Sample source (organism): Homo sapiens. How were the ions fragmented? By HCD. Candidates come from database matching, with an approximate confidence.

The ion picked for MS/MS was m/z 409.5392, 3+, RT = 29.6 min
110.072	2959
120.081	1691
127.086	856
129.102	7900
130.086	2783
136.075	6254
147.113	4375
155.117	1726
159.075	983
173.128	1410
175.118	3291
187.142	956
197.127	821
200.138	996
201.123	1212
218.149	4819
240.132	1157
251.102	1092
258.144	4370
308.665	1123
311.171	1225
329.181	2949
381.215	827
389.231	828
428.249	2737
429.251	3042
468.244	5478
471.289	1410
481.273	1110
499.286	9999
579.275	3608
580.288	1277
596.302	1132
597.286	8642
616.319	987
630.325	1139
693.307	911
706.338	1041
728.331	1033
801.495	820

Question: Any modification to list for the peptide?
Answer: No, none.

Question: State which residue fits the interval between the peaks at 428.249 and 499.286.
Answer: Gap: 71.037 | Match: alanine (A) | Residue mass: 71.037

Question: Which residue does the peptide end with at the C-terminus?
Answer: Lysine, i.e. K.

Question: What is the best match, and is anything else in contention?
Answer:
- KEAVAMESYAK (prob. 99%)

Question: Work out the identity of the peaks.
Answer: 499.286 b5; 597.286 y5; 129.102 y1-H2O; 136.075 imm Y; 468.244 y4; 218.149 y2; 147.113 y1; 258.144 b2; 579.275 y5-H2O; 329.181 b3; 130.086 y1-NH3; 428.249 b4; 471.289 a5; 311.171 b3-H2O; 201.123 y2-NH3; 240.132 b2-H2O; 630.325 b6; 481.273 b5-H2O; 251.102 internal-SY; 728.331 y6; 200.138 y2-H2O; 381.215 y3

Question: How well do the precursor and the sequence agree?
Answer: The error is -4.5 ppm, given a calculated m/z of 409.5410.